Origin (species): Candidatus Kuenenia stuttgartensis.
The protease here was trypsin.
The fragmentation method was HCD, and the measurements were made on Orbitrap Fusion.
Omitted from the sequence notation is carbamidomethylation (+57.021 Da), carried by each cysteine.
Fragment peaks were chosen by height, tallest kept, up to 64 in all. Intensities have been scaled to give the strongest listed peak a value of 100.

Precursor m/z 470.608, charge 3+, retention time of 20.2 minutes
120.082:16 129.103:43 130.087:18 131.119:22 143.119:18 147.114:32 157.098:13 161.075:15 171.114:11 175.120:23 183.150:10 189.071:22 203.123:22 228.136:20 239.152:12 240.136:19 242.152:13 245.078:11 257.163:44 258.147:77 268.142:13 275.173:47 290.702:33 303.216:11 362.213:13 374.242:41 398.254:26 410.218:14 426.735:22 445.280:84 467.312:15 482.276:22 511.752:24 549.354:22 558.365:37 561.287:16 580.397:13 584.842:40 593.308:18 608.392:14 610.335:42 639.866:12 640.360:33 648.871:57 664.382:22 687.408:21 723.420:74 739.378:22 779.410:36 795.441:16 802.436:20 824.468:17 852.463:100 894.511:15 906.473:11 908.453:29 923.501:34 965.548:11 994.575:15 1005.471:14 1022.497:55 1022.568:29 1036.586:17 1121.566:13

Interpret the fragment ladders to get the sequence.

The precursor sits at m/z 470.608 with charge 3+, so the neutral mass is 1408.802 Da.

Beginning at water plus a proton (19.018), read the y ions from the C-terminus:
y1 147.114: +128.096 = K
y2 275.173: +128.059 = Q
y3 374.242: +99.069 = V
y4 445.280: +71.038 = A
y5 558.365: +113.085 = L/I
y6 687.408: +129.043 = E
y7 802.436: +115.028 = D
The whole peptide (MH+) lies 607.37 above the last y ion, matching a stretch that the mass alone does not identify

The b ions, taken from the N-terminus, build up from a proton (1.007):
b2 242.152: +241.145 = perhaps L/I + Q (order unknown)
b3 398.254: +156.102 = R
b5 608.392: +210.138 = perhaps L/I + P (order unknown)
b6 723.420: +115.028 = D
b7 852.463: +129.043 = E
b8 965.548: +113.085 = L/I
b9 1036.586: +71.038 = A
Gap from the last b ion to MH+ - H2O: 355.21 = a stretch that the mass alone does not identify

What the steps support is [gap 241.145]R[gap 210.138]DELAVQK; they leave the rest open. L is written for L/I.

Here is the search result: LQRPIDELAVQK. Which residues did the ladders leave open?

LQ accounts for the 241.145 gap (calc. 241.143).
PI accounts for the 210.138 gap (calc. 210.137).
Whole peptide: calculated 1408.804 Da, measured 1408.802.

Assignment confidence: almost certain
Labelled peaks:
| m/z | ion |
|---|---|
| 852.463 | b7 |
| 445.280 | y4 |
| 258.147 | y2-NH3 |
| 723.420 | b6 |
| 648.871 | y11²⁺ |
| 275.173 | y2 |
| 257.163 | y2-H2O |
| 129.103 | y1-H2O |
| 374.242 | y3 |
| 584.842 | y10²⁺ |
| 558.365 | y5 |
| 640.360 | y11-NH3²⁺ |
| 147.114 | y1 |
| 398.254 | b3 |
| 426.735 | b7²⁺ |
| 482.276 | int(RPID) |
| 687.408 | y6 |
| 802.436 | y7 |
| 228.136 | int(VQ) |
| 143.119 | int(AV-CO) |
| 130.087 | y1-NH3 |
| 824.468 | a7 |
| 1036.586 | b9 |
| 608.392 | b5 |
| 580.397 | a5 |
| 362.213 | b6²⁺ |
| 242.152 | b2 |
| 239.152 | b4-H2O²⁺ |
| 639.866 | y11-H2O²⁺ |
| 245.078 | int(DE) |
| 171.114 | int(AV) |
| 965.548 | b8 |
Likely co-fragmented peptide: VGMVNEDDFVKR, charge 3, m/z 470.23; its peaks: b2 157.098, y1 175.120, y2 303.216, y4 549.354, y5 664.382, y6 779.410, y7 908.453, y8 1022.497, y9 1121.566